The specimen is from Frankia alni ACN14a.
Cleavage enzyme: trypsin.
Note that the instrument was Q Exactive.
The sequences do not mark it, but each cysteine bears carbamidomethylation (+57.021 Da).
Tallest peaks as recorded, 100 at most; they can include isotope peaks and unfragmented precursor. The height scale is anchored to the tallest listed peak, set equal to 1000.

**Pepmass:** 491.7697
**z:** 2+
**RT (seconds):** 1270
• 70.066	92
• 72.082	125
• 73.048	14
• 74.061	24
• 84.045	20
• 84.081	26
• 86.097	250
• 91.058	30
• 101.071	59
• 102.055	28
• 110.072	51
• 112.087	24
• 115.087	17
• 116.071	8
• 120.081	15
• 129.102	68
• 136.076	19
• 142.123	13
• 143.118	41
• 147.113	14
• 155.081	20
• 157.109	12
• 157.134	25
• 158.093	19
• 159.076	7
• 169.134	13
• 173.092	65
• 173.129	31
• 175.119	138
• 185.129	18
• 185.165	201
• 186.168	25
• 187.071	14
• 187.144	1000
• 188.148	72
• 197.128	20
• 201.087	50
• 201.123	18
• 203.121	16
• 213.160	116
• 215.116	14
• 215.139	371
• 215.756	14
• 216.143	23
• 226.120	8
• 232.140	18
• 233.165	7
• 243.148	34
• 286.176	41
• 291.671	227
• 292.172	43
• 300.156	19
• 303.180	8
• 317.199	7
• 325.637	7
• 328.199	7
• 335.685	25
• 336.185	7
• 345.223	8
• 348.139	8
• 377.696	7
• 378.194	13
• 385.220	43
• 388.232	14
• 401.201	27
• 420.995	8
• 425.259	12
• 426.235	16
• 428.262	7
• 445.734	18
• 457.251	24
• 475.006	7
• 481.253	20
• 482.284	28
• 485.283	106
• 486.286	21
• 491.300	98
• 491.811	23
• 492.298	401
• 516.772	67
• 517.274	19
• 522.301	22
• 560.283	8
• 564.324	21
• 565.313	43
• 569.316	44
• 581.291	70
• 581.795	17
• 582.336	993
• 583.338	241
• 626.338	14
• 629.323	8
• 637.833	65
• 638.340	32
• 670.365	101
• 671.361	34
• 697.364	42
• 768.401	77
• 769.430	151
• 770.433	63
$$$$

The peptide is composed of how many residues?
Length: 10 residues.

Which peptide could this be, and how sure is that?
TLADPPAAAR [99%]

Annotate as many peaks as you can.
imm(P) (70.066), a1 (74.061), imm(L/I) (86.097), imm(R-17) (112.087), y1-18 (157.109), int(LA-28) (157.134), y1-17 (158.093), int(AD-28) (159.076), y1 (175.119), int(LA) (185.129), int(AD) (187.071), a2 (187.144), a2 isotope (188.148), b2-18 (197.128), b2 (215.139), b2 isotope (216.143), y5^2 (243.148), b3 (286.176), y6^2 (291.671), y6^2 isotope (292.172), int(LAD) (300.156), y4 (388.232), b4 (401.201), y5 (485.283), y5 isotope (486.286), y6-17 (565.313), y6 (582.336), y6 isotope (583.338), y7 (697.364), y8 (768.401)